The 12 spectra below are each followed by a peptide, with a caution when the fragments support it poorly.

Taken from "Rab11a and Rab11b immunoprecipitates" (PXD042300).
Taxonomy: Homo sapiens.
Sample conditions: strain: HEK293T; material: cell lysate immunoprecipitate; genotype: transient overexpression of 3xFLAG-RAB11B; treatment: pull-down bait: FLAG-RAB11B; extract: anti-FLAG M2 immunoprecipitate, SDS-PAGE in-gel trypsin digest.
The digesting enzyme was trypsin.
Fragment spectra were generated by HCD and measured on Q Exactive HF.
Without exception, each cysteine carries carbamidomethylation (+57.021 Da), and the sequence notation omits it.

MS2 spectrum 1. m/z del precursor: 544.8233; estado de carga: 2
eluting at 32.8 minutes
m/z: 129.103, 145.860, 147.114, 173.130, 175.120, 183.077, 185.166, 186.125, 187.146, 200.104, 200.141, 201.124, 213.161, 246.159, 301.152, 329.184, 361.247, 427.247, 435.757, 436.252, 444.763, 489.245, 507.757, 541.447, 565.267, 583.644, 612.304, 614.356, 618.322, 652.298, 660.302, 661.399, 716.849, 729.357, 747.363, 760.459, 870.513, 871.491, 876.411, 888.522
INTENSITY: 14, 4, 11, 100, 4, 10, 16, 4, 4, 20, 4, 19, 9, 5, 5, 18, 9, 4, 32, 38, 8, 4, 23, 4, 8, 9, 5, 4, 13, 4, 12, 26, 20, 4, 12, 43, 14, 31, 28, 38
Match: SIQVDGKTIK (near certain, 98%)
Share of listed intensity explained: 64%
Peak labels: y1-H2O+ at 129.103, y1+ at 147.114, a2+ at 173.130, int(GK) at 186.125, b2+ at 201.124, int(DGK) at 301.152, b3+ at 329.184, y3+ at 361.247, y8-H2O++ at 435.757, y8-NH3++ at 436.252, y8++ at 444.763, y6+ at 661.399, y7+ at 760.459, y8-H2O+ at 870.513, y8-NH3+ at 871.491, y8+ at 888.522

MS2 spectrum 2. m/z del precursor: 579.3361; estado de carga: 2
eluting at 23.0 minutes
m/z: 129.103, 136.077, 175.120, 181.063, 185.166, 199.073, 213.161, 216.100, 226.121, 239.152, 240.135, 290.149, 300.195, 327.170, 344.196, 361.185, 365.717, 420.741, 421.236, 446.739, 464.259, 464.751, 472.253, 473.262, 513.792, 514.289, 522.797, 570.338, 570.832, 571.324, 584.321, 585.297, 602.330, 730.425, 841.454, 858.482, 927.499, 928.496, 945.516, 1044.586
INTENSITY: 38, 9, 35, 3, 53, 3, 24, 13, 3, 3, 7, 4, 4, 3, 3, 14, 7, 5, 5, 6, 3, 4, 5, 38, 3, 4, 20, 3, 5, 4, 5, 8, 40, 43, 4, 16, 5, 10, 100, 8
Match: IVSQKQIADR (very likely, 90%)
Share of listed intensity explained: 84%
Peak labels: y1+ at 175.120, a2+ at 185.166, b2+ at 213.161, int(SQ) at 216.100, y2+ at 290.149, b3+ at 300.195, int(SQK) at 344.196, y3+ at 361.185, y6++ at 365.717, y7-H2O++ at 420.741, y7-NH3++ at 421.236, y8-H2O++ at 464.259, y8-NH3++ at 464.751, int(SQKQ) at 472.253, y8++ at 473.262, y9-H2O++ at 513.792, y9-NH3++ at 514.289, y9++ at 522.797, p-H2O++ at 570.338, y5-H2O+ at 584.321, y5+ at 602.330, y6+ at 730.425, y7-NH3+ at 841.454, y7+ at 858.482, y8-H2O+ at 927.499, y8-NH3+ at 928.496, y8+ at 945.516, y9+ at 1044.586

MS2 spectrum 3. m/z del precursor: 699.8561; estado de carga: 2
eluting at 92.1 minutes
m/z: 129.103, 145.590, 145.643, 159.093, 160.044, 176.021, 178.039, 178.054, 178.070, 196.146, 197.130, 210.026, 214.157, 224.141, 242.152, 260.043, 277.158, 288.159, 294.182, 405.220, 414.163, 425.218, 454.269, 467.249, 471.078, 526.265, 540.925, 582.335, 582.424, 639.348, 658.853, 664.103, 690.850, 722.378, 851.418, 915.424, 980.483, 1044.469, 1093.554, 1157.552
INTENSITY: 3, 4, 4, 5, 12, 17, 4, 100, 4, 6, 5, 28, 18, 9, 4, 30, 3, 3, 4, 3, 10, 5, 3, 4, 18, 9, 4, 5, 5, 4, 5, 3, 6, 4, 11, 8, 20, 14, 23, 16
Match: QLLEEM[Oxidation]LTSYR (near certain, 99%)
Share of listed intensity explained: 27%
Peak labels: a2+ at 214.157, b2-H2O+ at 224.141, b2+ at 242.152, y3+ at 425.218, b4-NH3+ at 467.249, y4+ at 526.265, y5+ at 639.348, p-H2O++ at 690.850, y7+ at 915.424, y8+ at 1044.469, y9-CH4SO+ at 1093.554, y9+ at 1157.552

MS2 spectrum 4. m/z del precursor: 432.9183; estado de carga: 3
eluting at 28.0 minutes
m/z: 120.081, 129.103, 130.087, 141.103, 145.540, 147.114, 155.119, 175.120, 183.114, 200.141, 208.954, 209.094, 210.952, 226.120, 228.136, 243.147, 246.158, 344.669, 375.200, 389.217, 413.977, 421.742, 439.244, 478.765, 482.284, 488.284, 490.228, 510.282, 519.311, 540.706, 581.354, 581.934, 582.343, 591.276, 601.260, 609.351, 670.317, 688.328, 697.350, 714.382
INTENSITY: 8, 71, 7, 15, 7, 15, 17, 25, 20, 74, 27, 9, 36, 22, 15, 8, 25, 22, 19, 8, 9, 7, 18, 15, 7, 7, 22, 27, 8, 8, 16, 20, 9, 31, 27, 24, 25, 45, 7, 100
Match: NILNKPEVNQK (near certain, 99%)
Share of listed intensity explained: 37%
Peak labels: y1-H2O+ at 129.103, y1-NH3+ at 130.087, y1+ at 147.114, a2+ at 200.141, b2+ at 228.136, y3+ at 389.217, y7++ at 421.742, y8++ at 478.765, y4+ at 488.284, y6-NH3+ at 697.350, y6+ at 714.382

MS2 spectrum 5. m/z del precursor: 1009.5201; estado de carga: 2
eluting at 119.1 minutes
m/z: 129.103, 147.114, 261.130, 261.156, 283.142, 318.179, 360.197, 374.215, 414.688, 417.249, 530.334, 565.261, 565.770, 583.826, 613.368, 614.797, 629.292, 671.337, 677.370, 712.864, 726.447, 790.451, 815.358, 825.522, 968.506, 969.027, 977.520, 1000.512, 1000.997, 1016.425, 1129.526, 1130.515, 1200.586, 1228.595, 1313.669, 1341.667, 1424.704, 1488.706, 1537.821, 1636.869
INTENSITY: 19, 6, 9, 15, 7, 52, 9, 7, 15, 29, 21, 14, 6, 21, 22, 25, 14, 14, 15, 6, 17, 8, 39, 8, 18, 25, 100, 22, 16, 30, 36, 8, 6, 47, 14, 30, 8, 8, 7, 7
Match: ELYDHAEATIVVM[Oxidation]LVGNK (very likely, 90%)
Share of listed intensity explained: 50%
Peak labels: y1-H2O+ at 129.103, y1+ at 147.114, y2+ at 261.156, y3+ at 318.179, int(VM[Oxidation]L) at 360.197, y4+ at 417.249, y5+ at 530.334, y6-CH4SO+ at 613.368, b12++ at 671.337, y6+ at 677.370, p-CH4SO++ at 977.520, p-H2O++ at 1000.512, p-NH3++ at 1000.997, b12+ at 1341.667, b13-CH4SO+ at 1424.704, b13+ at 1488.706, b15-CH4SO+ at 1636.869

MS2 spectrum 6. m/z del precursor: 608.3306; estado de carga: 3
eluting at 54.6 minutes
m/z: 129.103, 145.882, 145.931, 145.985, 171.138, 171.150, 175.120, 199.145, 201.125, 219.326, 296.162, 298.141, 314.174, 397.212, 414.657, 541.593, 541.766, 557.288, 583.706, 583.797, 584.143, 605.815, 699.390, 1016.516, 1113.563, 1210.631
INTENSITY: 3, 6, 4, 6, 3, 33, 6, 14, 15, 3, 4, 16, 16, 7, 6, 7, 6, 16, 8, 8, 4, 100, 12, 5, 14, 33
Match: LEPGELETQEPRGLVR (long shot, 20%); alternatively KVVCVDQQRPNIPNR (long shot, 15%)
Different peptides fit this precursor.
Peak labels under the best match: y1+ at 175.120, b4+ at 397.212

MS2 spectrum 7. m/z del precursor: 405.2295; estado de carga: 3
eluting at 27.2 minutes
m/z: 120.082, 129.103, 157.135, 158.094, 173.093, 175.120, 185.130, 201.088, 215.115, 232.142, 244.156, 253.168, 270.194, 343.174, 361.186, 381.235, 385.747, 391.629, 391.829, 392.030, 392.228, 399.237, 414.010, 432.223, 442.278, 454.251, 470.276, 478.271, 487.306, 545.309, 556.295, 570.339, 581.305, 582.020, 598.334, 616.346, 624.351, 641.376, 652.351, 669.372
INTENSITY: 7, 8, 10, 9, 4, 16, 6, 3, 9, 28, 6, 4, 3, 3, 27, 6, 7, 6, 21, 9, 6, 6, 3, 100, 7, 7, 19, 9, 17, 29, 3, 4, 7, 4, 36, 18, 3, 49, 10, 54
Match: LREAQALAEGR (near certain, 99%)
Share of listed intensity explained: 79%
Peak labels: int(AL-CO) at 157.135, y1-NH3+ at 158.094, int(EA-CO) at 173.093, y1+ at 175.120, int(AL) at 185.130, int(EA) at 201.088, y2-NH3+ at 215.115, y2+ at 232.142, b2-NH3+ at 253.168, b2+ at 270.194, y3-H2O+ at 343.174, y3+ at 361.186, b3+ at 399.237, y4+ at 432.223, a4+ at 442.278, b4+ at 470.276, y5+ at 545.309, a5+ at 570.339, b5-NH3+ at 581.305, b5+ at 598.334, y6+ at 616.346, a6+ at 641.376, b6-NH3+ at 652.351, b6+ at 669.372

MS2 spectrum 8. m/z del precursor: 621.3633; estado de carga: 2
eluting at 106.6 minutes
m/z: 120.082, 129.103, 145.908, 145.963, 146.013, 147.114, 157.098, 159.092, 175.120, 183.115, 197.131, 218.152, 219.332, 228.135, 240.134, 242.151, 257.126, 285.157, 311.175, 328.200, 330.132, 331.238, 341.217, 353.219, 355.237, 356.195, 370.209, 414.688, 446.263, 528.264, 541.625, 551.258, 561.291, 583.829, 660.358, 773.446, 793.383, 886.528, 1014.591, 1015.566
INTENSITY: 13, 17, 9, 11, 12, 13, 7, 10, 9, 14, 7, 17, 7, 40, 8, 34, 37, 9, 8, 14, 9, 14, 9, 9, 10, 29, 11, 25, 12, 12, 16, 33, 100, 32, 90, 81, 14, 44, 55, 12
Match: not identified

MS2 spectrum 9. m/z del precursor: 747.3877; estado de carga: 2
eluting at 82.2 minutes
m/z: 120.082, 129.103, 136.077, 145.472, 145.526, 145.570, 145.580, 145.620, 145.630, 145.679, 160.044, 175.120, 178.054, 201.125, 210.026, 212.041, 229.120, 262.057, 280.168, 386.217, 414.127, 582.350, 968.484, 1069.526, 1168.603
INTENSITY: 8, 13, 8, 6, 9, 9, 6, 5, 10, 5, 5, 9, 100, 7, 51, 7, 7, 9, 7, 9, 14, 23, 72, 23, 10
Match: EPVVTPQDLEGPGR (very likely, 90%)
Share of listed intensity explained: 28%
Peak labels: y1+ at 175.120, y4+ at 386.217, y9+ at 968.484, y10+ at 1069.526, y11+ at 1168.603

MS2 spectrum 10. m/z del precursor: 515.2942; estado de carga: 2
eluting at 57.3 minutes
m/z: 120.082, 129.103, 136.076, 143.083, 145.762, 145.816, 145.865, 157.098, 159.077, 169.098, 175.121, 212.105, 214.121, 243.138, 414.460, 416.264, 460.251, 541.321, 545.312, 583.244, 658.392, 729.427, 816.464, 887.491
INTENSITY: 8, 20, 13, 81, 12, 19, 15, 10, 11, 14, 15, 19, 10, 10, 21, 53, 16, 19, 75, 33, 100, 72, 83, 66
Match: no reliable match

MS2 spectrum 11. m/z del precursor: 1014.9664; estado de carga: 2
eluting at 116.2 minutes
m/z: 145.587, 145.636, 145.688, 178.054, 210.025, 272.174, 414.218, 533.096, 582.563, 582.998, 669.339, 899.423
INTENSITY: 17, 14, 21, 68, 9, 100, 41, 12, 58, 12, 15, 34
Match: TM[Oxidation]GFCYQILTEPNADPR (toss-up, 60%)
Peak labels: y2+ at 272.174, y6+ at 669.339, y8+ at 899.423

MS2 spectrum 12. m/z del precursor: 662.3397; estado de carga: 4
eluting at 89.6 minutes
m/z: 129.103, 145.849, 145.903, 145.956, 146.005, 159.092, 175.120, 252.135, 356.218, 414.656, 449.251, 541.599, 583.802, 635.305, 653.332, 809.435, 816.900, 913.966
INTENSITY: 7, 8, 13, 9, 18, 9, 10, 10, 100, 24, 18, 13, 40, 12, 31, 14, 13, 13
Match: unidentified